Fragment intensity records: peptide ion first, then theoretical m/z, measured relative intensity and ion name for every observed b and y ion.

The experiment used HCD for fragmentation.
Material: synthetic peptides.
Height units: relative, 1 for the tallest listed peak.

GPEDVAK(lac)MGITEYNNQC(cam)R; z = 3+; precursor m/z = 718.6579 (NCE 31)
155.081:0.641 "b2+"
175.119:0.953 "y1+"
284.124:1.000 "b3+"
399.151:0.283 "b4+"
479.221:0.426 "b9++"
498.219:0.177 "b5+"
542.727:0.017 "y8++"
569.257:0.283 "b6+"
577.251:0.035 "y4+"
586.287:0.306 "b11++"
732.340:0.136 "b13++"
793.359:0.050 "y12++"
846.383:0.132 "b15++"
910.412:0.042 "b16++"
957.435:0.257 "b9+"
1070.519:0.107 "b10+"
1171.566:0.051 "b11+"
1300.609:0.060 "b12+"

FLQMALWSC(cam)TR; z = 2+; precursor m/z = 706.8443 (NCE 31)
175.119:0.173 "y1+"
261.160:0.367 "b2+"
355.158:0.076 "y5++"
389.218:0.510 "b3+"
436.197:0.241 "y3+"
520.259:0.053 "b4+"
523.229:0.489 "y4+"
591.296:0.057 "b5+"
633.310:0.012 "y10++"
709.309:0.896 "y5+"
822.393:0.665 "y6+"
893.430:1.000 "y7+"
977.491:0.072 "b8+"
1024.470:0.954 "y8+"
1137.522:0.096 "b9+"
1152.529:0.540 "y9+"

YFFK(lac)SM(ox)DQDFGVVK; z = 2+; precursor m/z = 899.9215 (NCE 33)
147.113:0.968 "y1+"
246.181:0.534 "y2+"
311.139:1.000 "b2+"
402.271:0.324 "y4+"
458.207:0.202 "b3+"
549.340:0.313 "y5+"
1141.519:0.329 "y10+"

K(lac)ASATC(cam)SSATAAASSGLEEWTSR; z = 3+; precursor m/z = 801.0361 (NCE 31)
175.119:0.349 "y1+"
262.151:0.378 "y2+"
272.160:0.483 "b2+"
359.193:0.357 "b3+"
363.199:0.278 "y3+"
460.727:0.097 "y7++"
468.708:0.044 "b9++"
489.238:0.032 "y8++"
531.277:0.329 "b5+"
549.278:0.354 "y4+"
590.269:0.367 "b12++"
611.789:0.215 "y11++"
678.321:0.495 "y5+"
768.868:0.137 "y15++"
807.363:1.000 "y6+"
865.372:0.365 "b8+"
920.447:0.554 "y7+"
977.469:0.653 "y8+"
1021.958:0.021 "y20++"
1064.501:0.583 "y9+"
1100.992:0.052 "y22++"
1151.533:0.968 "y10+"
1179.531:0.037 "b12+"
1222.570:0.484 "y11+"
1293.607:0.251 "y12+"
1364.644:0.016 "y13+"

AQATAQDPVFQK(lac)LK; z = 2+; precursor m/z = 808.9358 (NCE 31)
147.113:0.367 "y1+"
200.103:1.000 "b2+"
260.197:0.063 "y2+"
271.140:0.350 "b3+"
372.188:0.255 "b4+"
443.225:0.154 "b5+"
460.313:0.106 "y3+"
571.283:0.058 "b6+"
588.372:0.122 "y4+"
679.341:0.052 "b12++"
686.310:0.156 "b7+"
735.440:0.244 "y5+"
783.363:0.025 "b8+"
834.508:0.025 "y6+"
931.561:0.915 "y7+"
1029.500:0.099 "b10+"
1046.588:0.386 "y8+"
1174.647:0.336 "y9+"
1245.684:0.234 "y10+"
1346.731:0.068 "y11+"
1417.769:0.075 "y12+"

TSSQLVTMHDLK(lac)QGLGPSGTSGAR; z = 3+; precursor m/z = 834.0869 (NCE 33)
175.119:0.378 "y1+"
189.087:0.104 "b2+"
366.685:0.152 "y8++"
395.196:0.043 "y9++"
404.178:0.086 "b4+"
491.257:0.047 "y5+"
517.262:0.087 "b5+"
548.279:0.141 "y6+"
616.330:0.070 "b6+"
635.311:0.100 "y7+"
732.363:0.556 "y8+"
789.385:1.000 "y9+"
892.441:0.061 "y17++"
902.469:0.231 "y10+"
959.490:0.436 "y11+"
1087.549:0.147 "y12+"
1100.504:0.095 "b10+"
1213.588:0.107 "b11+"
1287.665:0.096 "y13+"
1413.704:0.101 "b12+"
1515.776:0.067 "y15+"

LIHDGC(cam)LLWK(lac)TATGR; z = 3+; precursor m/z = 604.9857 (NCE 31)
175.119:0.392 "y1+"
227.175:0.015 "b2+"
232.140:0.097 "y2+"
240.134:0.061 "b4++"
333.188:0.181 "y3+"
353.198:0.042 "y6++"
364.234:0.098 "b3+"
404.225:0.278 "y4+"
446.238:0.089 "y7++"
479.261:0.005 "b4+"
505.273:1.000 "y5+"
536.283:0.026 "b5+"
654.842:0.003 "b10++"
667.848:0.083 "y11++"
705.389:0.562 "y6+"
819.919:0.008 "b14++"
891.468:0.404 "y7+"
922.482:0.024 "b8+"
1004.552:0.049 "y8+"

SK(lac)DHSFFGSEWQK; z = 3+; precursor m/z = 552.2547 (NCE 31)
138.089:0.002 "y2++"
147.113:1.000 "y1+"
231.129:0.022 "y3++"
270.624:0.019 "b4++"
275.171:0.058 "y2+"
314.140:0.053 "b5++"
441.211:0.014 "y7++"
540.241:0.087 "b4+"
590.293:0.049 "y4+"
627.273:0.107 "b5+"
677.325:0.054 "y5+"
684.304:0.012 "y11++"
734.347:0.230 "y6+"
774.342:0.080 "b6+"
784.362:0.009 "y12++"
881.415:0.067 "y7+"
978.432:0.005 "b8+"
1065.464:0.004 "b9+"
1115.516:0.026 "y9+"
1194.506:0.009 "b10+"